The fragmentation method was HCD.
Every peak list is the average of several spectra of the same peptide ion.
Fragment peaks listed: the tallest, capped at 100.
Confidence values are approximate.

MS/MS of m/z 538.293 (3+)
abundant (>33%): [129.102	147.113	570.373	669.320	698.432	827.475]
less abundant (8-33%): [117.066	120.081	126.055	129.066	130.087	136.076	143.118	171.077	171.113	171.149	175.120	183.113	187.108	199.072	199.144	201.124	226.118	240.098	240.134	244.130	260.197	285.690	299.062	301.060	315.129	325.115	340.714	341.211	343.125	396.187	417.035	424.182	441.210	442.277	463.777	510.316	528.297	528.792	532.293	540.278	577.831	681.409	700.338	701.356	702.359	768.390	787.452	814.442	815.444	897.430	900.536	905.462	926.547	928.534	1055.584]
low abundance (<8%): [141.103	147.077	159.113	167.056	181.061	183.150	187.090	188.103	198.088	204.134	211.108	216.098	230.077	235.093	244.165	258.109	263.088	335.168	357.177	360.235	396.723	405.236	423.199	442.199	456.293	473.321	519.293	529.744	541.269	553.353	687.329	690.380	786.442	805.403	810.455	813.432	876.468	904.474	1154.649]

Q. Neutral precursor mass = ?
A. Subtract 1.00728 from the m/z and multiply the result by 3: 1611.857 Da.

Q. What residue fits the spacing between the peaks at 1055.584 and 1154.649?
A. The observed gap, 99.065, agrees with the residue mass of valine (V), 99.068.

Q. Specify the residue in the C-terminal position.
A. Residue: lysine (K).

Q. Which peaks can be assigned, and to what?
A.
m/z 147.113: y1
m/z 204.134: y2
m/z 360.235: y3
m/z 473.321: y4
m/z 570.373: y5
m/z 285.690: y5^2
m/z 698.432: y6
m/z 827.475: y7
m/z 926.547: y8
m/z 463.777: y8^2
m/z 1055.584: y9
m/z 528.297: y9^2
m/z 1154.649: y10
m/z 577.831: y10^2
m/z 216.098: b2
m/z 687.329: b7
m/z 129.102: y1-18
m/z 130.087: y1-17
m/z 187.108: y2-17
m/z 456.293: y4-17
m/z 681.409: y6-17
m/z 810.455: y7-17
m/z 405.236: y7-18^2
m/z 519.293: y9-18^2
m/z 690.380: y13-18^2
m/z 198.088: b2-18
m/z 199.072: b2-17
m/z 343.125: b4-17
m/z 441.210: b5-18
m/z 540.278: b6-18
m/z 669.320: b7-18
m/z 768.390: b8-18
m/z 897.430: b9-18
m/z 188.103: a2
m/z 532.293: p-18^3
m/z 171.149: internal VV-28
m/z 199.144: internal VV
m/z 226.118: internal QP
m/z 240.098: internal EQ-18
m/z 244.130: internal GSV
m/z 258.109: internal EQ
m/z 357.177: internal VEQ
m/z 528.792: y9^2+i

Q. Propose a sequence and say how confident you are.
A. QSGSVVEVEQPLRGK
How sure: 0.99

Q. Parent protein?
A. Formyl-CoA:oxalate CoA-transferase (frc, P69902), residues 352 to 366.

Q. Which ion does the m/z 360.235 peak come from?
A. m/z: 360.235 | Ion: y3 | Description: the last 3 residues (RGK), charge 1+

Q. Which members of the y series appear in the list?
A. y1, y2, y3, y4, y5, y6, y7, y8, y9 and y10.